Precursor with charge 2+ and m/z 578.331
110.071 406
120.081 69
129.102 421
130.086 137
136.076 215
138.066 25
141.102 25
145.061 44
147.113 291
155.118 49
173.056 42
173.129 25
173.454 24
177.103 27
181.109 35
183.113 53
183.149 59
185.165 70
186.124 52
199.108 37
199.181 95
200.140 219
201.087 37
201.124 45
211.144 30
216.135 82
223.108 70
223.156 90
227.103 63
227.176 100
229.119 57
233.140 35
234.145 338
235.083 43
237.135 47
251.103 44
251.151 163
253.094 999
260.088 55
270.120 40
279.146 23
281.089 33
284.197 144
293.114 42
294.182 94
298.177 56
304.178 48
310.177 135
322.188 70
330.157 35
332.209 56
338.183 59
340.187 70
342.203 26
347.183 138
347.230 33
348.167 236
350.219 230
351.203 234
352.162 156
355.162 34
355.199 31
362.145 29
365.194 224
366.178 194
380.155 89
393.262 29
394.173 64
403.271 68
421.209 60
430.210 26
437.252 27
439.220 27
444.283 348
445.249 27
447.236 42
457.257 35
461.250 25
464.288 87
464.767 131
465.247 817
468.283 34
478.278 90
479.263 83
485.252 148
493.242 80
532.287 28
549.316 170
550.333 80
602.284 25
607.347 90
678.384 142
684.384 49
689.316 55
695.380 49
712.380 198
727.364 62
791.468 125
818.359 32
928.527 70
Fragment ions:
147.113 y(1) +K
234.145 y(2) +S
347.230 y(3) +I
444.283 y(4) +P
607.347 y(5) +Y
304.178 y(5)^2+
678.384 y(6) +A
791.468 y(7) +L
928.527 y(8) +H
464.767 y(8)^2+
365.194 b(3) +NIH
478.278 b(4) +L
549.316 b(5) +A
712.380 b(6) +Y
129.102 y(1)-H2O
130.086 y(1)-NH3
216.135 y(2)-H2O
347.183 b(3)-H2O
348.167 b(3)-NH3
461.250 b(4)-NH3
532.287 b(5)-NH3
200.140 a(2)
684.384 a(6)
298.177 PIS internal
322.188 HLA internal
445.249 LAYP internal
485.252 HLAY internal
110.071 imm. H
136.076 imm. Y
Hits:
1. NIHLAYPISK: confident
Modified residues: none
Chemical formula: C54H86N14O14
Share of listed intensity explained: 43%
Protein: Heat-inducible transcription repressor HrcA (hrcA, Q8RH08)
Taxon: Fusobacterium nucleatum
Measured neutral mass: 1154.647 Da
Another precursor seems to contribute: DGSIKPELAESYEYK, charge 3, m/z 576.95; its peaks: b(2) 173.056, b(3) 260.088, y(2) 310.177, y(3) 439.220, y(4) 602.284, y(5) 689.316, b(7) 727.364, y(6) 818.359

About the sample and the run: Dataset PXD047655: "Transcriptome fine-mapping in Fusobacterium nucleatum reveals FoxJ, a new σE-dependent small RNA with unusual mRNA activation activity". Species: Fusobacterium nucleatum subsp. nucleatum ATCC 23726. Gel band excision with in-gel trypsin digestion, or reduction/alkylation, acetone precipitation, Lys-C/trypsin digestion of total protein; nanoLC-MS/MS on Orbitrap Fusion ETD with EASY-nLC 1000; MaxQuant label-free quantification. Conditions of this sample: strain: ATCC 23726; material: cells; genome: NZ_CP028109.1. Peptides were generated by digestion with trypsin. The instrument was Orbitrap Fusion, and the fragmentation method was HCD.